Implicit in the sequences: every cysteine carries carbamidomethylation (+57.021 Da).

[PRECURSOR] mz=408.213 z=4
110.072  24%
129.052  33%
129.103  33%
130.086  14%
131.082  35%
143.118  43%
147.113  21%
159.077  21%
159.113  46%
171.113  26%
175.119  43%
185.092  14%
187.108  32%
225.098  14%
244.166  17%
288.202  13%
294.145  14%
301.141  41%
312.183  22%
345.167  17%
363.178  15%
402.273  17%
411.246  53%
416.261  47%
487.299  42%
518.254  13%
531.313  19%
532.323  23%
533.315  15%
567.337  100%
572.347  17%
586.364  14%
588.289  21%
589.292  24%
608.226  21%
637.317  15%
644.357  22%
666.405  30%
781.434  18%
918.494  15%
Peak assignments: 175.119 [y1], 312.183 [y2], 411.246 [y3], 567.337 [y5], 666.405 [y6], 781.434 [y7], 918.494 [y8], 637.317 [y11²⁺], 187.108 [b2], 159.113 [a2], 110.072 [imm H]
Sequences that fit:
  VSAVSHMHDVGVVHR, 0.99
Modifications: none
Monoisotopic mass: 1628.8205 Da
Intensity explained: 37%
Species: Homo sapiens
Measured neutral mass: 1628.823 Da
Residues whose order the peaks leave open: V1-S2, A3-V4, S5-M7, G11-V12

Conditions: The biological material was derived from Homo sapiens. Ions fragmented via HCD.